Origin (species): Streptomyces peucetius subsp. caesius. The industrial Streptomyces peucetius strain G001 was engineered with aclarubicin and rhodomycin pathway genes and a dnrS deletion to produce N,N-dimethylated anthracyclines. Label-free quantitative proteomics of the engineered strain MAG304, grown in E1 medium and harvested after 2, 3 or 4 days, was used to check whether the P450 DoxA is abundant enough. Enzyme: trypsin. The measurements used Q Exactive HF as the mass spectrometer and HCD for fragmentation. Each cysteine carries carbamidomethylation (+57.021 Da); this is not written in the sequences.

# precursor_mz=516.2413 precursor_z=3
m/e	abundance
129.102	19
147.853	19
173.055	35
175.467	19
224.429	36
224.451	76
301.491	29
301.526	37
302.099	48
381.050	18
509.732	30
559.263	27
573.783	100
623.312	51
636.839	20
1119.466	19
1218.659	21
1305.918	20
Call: DGEVGEDEGRRAEK [uncertain, 60%]
Measured neutral mass: 1545.702 Da
Annotation: y1-H2O at 129.102 | b2 at 173.055 | b3 at 302.099 | y10 2+ at 573.783 | y11 2+ at 623.312